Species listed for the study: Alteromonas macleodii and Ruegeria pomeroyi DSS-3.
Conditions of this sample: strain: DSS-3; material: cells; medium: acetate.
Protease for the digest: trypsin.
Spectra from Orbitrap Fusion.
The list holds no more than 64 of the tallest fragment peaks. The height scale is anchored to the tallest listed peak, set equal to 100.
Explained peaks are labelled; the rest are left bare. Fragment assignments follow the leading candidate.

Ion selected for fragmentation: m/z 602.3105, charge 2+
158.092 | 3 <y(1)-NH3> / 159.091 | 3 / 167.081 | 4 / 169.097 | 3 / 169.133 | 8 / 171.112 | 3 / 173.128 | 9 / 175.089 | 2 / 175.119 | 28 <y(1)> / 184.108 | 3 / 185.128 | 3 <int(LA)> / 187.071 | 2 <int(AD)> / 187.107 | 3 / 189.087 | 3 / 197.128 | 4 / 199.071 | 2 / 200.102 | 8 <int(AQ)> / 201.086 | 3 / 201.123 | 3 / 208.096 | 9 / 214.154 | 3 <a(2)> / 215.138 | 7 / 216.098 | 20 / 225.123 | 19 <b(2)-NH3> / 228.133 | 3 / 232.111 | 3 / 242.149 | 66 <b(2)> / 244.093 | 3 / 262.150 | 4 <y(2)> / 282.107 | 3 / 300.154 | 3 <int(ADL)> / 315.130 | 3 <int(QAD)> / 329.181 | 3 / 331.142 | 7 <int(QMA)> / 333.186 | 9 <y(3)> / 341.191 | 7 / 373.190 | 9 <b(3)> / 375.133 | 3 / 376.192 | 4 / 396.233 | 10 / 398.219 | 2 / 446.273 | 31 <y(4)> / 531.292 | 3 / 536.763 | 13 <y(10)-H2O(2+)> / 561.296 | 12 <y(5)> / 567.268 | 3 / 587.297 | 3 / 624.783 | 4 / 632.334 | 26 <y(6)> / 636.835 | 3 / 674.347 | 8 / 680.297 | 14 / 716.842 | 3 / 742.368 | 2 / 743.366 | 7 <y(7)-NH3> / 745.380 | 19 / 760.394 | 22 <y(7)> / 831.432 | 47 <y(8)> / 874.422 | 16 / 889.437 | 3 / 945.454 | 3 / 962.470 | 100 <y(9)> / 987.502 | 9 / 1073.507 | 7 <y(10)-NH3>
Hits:
  IQMAQADLASR [99%]
Mods: none
Elemental formula: C49H86N16O17S
Explained intensity: 66%
Backbone bonds with an ion: 9 of 10
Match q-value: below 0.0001
From protein: Capsular polysaccharide export inner-membrane protein, BexC/CtrB/KpsE family (kpsE, Q5LUV4)
Position in protein: 309-319
Species: Ruegeria pomeroyi
Neutral mass: 1202.606 Da
Stretches of unproven order: I1-Q2
Likely also present: TNLEAAEEVAR/2 at m/z 601.80, with b(2) (216.10) | b(3) (329.18) | y(6) (674.35) | y(7) (745.38) | y(8) (874.42) | y(9) (987.50)